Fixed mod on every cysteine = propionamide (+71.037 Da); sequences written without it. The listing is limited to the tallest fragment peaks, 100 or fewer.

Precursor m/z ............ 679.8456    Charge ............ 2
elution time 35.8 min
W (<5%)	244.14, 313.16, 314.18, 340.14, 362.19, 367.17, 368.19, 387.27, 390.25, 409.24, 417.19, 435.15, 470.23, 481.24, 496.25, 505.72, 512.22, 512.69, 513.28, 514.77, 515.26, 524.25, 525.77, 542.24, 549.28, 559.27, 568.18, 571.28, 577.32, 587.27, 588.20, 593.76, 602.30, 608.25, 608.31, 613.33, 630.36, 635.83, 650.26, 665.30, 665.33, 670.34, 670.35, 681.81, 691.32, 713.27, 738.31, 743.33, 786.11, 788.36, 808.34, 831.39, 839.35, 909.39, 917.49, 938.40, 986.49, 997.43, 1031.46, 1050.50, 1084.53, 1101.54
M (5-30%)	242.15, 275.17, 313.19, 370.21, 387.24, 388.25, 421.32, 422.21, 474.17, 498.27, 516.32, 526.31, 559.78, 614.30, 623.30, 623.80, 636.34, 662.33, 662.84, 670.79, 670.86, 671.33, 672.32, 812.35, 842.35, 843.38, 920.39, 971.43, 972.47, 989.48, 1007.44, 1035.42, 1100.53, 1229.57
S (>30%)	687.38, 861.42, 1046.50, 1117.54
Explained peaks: 242.15 -> b2+, 275.17 -> y3+, 313.19 -> b3+, 370.21 -> b4+, 388.25 -> y4+, 474.17 -> int. QCGN, 481.24 -> b5-NH3+, 498.27 -> b5+, 516.32 -> y5+, 559.27 -> y11++, 613.33 -> y6-NH3+, 623.30 -> y12++, 623.80 -> y12++ M+1, 630.36 -> y6+, 670.35 -> y7-NH3+, 671.33 -> parent-NH3++, 672.32 -> b6+, 687.38 -> y7+, 843.38 -> b8+, 861.42 -> y8+, 971.43 -> b9+, 972.47 -> y9-NH3+, 989.48 -> y9+, 1046.50 -> y10+, 1084.53 -> b10+, 1100.53 -> y11-NH3+, 1117.54 -> y11+
Peptide matches:
- IQAGQCGNQIGAK, 50%
- LQAGQCGNQIGAK, 50%
These differ only by I and L, which have the same mass.

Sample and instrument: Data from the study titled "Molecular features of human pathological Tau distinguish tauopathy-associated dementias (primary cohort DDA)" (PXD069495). The material is from Homo sapiens. Sample conditions: material: cerebral cortex; clinical group: chronic traumatic encephalopathy; extract: sarkosyl-insoluble fraction. The proteins had been digested by trypsin. The instrument was timsTOF Pro.